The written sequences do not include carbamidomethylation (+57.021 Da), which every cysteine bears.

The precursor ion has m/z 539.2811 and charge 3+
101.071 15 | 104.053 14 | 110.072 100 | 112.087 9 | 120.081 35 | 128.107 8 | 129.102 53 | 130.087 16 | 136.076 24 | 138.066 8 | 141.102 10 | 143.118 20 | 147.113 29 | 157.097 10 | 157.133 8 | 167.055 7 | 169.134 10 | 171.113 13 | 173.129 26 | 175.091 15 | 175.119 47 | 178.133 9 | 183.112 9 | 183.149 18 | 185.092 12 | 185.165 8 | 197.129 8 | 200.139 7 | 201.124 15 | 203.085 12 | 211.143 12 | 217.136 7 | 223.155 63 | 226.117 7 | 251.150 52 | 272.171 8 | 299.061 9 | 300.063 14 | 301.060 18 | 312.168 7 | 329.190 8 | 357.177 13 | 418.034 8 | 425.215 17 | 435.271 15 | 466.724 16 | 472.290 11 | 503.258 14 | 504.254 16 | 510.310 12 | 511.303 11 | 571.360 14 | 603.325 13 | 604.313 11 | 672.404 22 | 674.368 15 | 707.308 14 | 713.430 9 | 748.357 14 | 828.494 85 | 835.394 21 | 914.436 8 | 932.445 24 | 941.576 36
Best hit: VTSSVPLPSGSTSSPGR (prob. 0.99)
Mods: none; Theoretical neutral mass: 1614.8213 Da; Precursor mass error: +0.1 ppm
Fragment matches:
101.071 15 ? | 104.053 14 ? | 110.072 100 ? | 112.087 9 immonium R-NH3 | 120.081 35 ? | 128.107 8 ? | 129.102 53 ? | 130.087 16 ? | 136.076 24 ? | 138.066 8 ? | 141.102 10 ? | 143.118 20 ? | 147.113 29 ? | 157.097 10 ? | 157.133 8 ? | 167.055 7 ? | 169.134 10 ? | 171.113 13 ? | 173.129 26 a2 | 175.091 15 ? | 175.119 47 y1 | 178.133 9 ? | 183.112 9 b2-H2O | 183.149 18 ? | 185.092 12 ? | 185.165 8 ? | 197.129 8 ? | 200.139 7 ? | 201.124 15 b2 | 203.085 12 ? | 211.143 12 ? | 217.136 7 ? | 223.155 63 ? | 226.117 7 ? | 251.150 52 ? | 272.171 8 ? | 299.061 9 ? | 300.063 14 ? | 301.060 18 ? | 312.168 7 y3-NH3 | 329.190 8 y3 | 357.177 13 b4-H2O | 418.034 8 ? | 425.215 17 ? | 435.271 15 ? | 466.724 16 y10 2+ | 472.290 11 ? | 503.258 14 y5 | 504.254 16 ? | 510.310 12 ? | 511.303 11 ? | 571.360 14 ? | 603.325 13 ? | 604.313 11 y6 | 672.404 22 ? | 674.368 15 ? | 707.308 14 ? | 713.430 9 ? | 748.357 14 y8 | 828.494 85 ? | 835.394 21 y9 | 914.436 8 y10-H2O | 932.445 24 y10 | 941.576 36 ?

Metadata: Sample organism: Homo sapiens. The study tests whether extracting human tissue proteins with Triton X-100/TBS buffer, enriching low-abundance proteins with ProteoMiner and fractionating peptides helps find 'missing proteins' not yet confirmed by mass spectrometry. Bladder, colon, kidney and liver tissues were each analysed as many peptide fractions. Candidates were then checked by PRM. Sample conditions: material: liver tissue; method: LC-MS/MS, Q Exactive HF. Protein digestion was performed with trypsin. The fragmentation method was HCD.